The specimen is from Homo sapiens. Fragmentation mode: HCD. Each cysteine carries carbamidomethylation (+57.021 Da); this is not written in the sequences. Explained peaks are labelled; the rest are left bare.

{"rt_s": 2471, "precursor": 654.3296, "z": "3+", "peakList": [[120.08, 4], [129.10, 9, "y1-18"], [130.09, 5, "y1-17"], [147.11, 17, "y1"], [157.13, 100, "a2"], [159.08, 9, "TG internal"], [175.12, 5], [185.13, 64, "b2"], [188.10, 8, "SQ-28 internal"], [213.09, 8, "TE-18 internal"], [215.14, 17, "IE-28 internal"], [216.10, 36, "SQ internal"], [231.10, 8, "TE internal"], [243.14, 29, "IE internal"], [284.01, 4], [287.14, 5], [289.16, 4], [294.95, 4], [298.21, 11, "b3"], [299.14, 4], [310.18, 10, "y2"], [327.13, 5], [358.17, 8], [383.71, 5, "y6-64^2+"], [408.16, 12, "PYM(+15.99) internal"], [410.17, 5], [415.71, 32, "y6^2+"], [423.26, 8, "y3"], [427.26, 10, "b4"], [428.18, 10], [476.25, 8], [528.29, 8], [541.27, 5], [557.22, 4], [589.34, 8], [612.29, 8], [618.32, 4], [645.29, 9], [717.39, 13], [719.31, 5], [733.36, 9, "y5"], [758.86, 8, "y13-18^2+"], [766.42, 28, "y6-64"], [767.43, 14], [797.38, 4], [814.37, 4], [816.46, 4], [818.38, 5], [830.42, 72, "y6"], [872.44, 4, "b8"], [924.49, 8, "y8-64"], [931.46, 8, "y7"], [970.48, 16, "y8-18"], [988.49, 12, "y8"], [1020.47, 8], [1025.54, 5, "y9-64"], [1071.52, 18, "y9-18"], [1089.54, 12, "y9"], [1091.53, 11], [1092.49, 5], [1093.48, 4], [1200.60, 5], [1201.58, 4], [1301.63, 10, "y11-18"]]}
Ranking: {"AIIESQTETGTPYM(+15.99)LYK": "99%"}
Calculated monoisotopic mass: 1959.9499 Da
Protein: Ribonucleoside-diphosphate reductase large subunit (RRM1, P23921)
Residues: 392-408
Protein's organism: Homo sapiens
Residues whose order the peaks leave open: A1-I2, S5-E8, Y13-M14